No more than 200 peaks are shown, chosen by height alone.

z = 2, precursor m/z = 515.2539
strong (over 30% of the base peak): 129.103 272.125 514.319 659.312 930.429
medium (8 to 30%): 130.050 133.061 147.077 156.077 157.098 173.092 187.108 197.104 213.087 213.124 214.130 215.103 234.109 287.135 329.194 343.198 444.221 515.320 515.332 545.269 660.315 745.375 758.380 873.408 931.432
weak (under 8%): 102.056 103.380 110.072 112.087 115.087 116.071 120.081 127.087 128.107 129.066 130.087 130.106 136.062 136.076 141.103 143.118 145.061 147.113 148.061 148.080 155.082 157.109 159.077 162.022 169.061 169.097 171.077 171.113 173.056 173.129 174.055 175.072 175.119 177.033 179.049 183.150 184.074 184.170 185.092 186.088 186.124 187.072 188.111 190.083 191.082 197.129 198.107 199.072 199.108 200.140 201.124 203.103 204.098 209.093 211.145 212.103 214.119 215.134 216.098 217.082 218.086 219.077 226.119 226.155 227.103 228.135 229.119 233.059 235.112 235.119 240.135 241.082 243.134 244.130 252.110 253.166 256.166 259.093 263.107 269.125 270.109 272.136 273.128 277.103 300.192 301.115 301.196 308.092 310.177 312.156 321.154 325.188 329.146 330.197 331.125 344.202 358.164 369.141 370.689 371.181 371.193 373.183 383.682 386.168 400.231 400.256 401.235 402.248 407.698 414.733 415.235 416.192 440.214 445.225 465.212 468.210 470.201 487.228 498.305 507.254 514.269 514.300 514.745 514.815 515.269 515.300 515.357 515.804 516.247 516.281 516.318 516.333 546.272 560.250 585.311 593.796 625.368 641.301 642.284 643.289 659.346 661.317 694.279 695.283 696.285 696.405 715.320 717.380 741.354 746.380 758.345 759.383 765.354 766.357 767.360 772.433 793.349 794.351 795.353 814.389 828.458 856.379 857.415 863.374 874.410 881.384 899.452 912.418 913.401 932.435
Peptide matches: {"VGDVNTDRPG": "99%"}
Formula: C41H68N14O17
Theoretical neutral mass: 1028.4887 Da
Mass error: +4.4 ppm
Backbone bonds with an ion: 8 of 9
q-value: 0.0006
Taxon: Mus musculus
Neutral mass: 1028.493 Da
Fragment matches: [(272.125, "b3"), (659.312, "y6"), (930.429, "y9"), (129.103, "a2"), (187.108, "int(DV-CO)"), (545.269, "y5"), (343.198, "a4"), (758.380, "y7"), (157.098, "b2"), (329.194, "y3"), (660.315, "y6 iso1"), (873.408, "y8"), (173.092, "y2"), (444.221, "y4"), (931.432, "y9 iso1"), (215.103, "int(DV)"), (217.082, "int(TD)"), (642.284, "y6-NH3"), (759.383, "y7 iso1"), (145.061, "int(GD-CO)"), (874.410, "y8 iso1"), (273.128, "b3 iso1"), (641.301, "y6-H2O"), (155.082, "y2-H2O"), (216.098, "int(NT)"), (546.272, "y5 iso1"), (244.130, "a3"), (199.072, "int(TD-H2O)"), (214.119, "int(VN)"), (371.193, "b4"), (487.228, "int(NTDR)"), (344.202, "a4 iso1"), (913.401, "y9-NH3"), (321.154, "y6-H2O²⁺"), (661.317, "y6 iso2"), (857.415, "b8"), (912.418, "y9-H2O"), (643.289, "y6-NH3 iso1"), (373.183, "int(TDR)"), (173.056, "int(GD)"), (329.146, "int(DVN)"), (386.168, "int(GDVN)"), (371.181, "y7-NH3²⁺"), (188.111, "int(DV-CO) iso1"), (445.225, "y4 iso1"), (932.435, "y9 iso2"), (468.210, "b5-NH3"), (186.124, "int(VN-CO)"), (130.106, "a2 iso1"), (330.197, "y3 iso1"), (370.689, "y7-H2O²⁺"), (112.087, "imm(R-NH3)"), (741.354, "y7-NH3"), (331.125, "int(NTD)"), (218.086, "int(TD) iso1"), (856.379, "y8-NH3"), (272.136, "int(DR)")]

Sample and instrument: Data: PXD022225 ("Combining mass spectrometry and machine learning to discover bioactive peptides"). The sample was prepared from Mus musculus. Digestion: none; peptides measured without protease treatment. Ion dissociation was performed by HCD.